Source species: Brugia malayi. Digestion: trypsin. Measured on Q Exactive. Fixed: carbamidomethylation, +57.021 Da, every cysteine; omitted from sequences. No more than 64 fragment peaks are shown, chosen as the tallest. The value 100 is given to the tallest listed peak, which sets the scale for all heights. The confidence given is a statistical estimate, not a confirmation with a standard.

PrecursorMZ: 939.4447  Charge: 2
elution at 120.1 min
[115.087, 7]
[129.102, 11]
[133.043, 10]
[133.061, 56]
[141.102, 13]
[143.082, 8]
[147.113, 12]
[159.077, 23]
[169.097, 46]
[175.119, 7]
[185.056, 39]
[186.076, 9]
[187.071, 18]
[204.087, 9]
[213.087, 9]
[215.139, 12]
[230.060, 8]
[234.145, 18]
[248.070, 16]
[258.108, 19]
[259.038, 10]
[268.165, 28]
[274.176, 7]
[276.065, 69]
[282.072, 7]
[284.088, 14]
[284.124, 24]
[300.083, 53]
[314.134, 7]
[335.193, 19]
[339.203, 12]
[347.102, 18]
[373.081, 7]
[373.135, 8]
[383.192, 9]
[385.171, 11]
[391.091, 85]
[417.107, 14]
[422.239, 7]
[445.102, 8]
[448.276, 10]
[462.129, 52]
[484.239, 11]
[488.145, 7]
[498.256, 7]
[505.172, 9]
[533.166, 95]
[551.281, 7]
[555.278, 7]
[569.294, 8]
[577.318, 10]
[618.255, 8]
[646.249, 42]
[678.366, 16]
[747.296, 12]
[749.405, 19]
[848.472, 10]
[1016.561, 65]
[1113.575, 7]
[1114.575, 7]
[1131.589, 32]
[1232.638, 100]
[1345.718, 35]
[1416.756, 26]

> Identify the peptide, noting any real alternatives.
DCDAAITDPAVATELTSK, probability 0.99

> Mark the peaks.
147.113 → y1
234.145 → y2
335.193 → y3
448.276 → y4
577.318 → y5
678.366 → y6
749.405 → y7
848.472 → y8
1016.561 → y10
1131.589 → y11
1232.638 → y12
1345.718 → y13
1416.756 → y14
276.065 → b2
391.091 → b3
462.129 → b4
533.166 → b5
646.249 → b6
747.296 → b7
129.102 → y1-H2O
1113.575 → y11-H2O
373.081 → b3-H2O
248.070 → a2
505.172 → a5
618.255 → a6
115.087 → AA-CO internal
141.102 → PA-CO internal
143.082 → AA internal
159.077 → DA-CO internal
169.097 → PA internal
187.071 → DA internal
213.087 → DP internal
215.139 → IT internal
258.108 → DAA internal
268.165 → PAV internal
284.124 → DPA internal
314.134 → TDP internal
339.203 → PAVA internal
347.102 → CDA internal
383.192 → DPAV internal
385.171 → TDPA internal
569.294 → PAVATE internal
133.043 → immonium C(cam)
1114.575 → y11-H2O 13C

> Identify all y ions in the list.
y1, y2, y3, y4, y5, y6, y7, y8, y10, y11, y12, y13 and y14.

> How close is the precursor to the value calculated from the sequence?
The calculated m/z equals 939.4435; accordingly, the error equals +1.3 ppm.

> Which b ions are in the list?
b2, b3, b4, b5, b6 and b7.